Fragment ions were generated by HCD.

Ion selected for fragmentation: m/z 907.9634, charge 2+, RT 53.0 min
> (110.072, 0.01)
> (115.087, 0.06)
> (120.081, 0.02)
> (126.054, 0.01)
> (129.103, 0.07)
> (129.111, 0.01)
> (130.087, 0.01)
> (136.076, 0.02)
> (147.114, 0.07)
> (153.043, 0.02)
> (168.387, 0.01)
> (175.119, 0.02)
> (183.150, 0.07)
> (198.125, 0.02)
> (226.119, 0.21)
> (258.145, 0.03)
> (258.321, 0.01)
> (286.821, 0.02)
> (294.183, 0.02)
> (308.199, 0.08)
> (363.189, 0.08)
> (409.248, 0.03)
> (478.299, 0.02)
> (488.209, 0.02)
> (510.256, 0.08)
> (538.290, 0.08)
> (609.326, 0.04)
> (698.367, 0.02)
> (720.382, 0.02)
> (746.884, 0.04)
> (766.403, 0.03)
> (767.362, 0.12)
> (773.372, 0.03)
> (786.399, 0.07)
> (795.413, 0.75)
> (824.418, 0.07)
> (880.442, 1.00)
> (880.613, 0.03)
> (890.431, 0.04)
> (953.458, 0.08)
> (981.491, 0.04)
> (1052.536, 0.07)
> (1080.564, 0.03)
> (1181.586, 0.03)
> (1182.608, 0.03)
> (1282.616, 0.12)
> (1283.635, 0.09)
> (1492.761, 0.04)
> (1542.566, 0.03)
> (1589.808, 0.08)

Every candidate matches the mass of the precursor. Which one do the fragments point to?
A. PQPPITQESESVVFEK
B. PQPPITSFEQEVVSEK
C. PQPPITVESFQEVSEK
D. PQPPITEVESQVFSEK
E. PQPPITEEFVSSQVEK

The answer is D, PQPPITEVESQVFSEK. b and y ions that find a matching peak: 9 for A, 10 for B, 11 for C, 15 for D and 10 for E.

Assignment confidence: 99%
Fragment annotation:
120.081 imm F
129.103 y1-H2O
130.087 y1-NH3
147.114 y1
198.125 a2
226.119 b2
258.145 y2-H2O
308.199 PPI internal
363.189 y3
409.248 PPIT internal
510.256 y4
538.290 PPITE internal
609.326 y5
698.367 y12++
746.884 y13++
786.399 y14-H2O++
795.413 y14++
824.418 y7
953.458 y8
1052.536 y9
1181.586 y10
1282.616 y11
1492.761 y13
1589.808 y14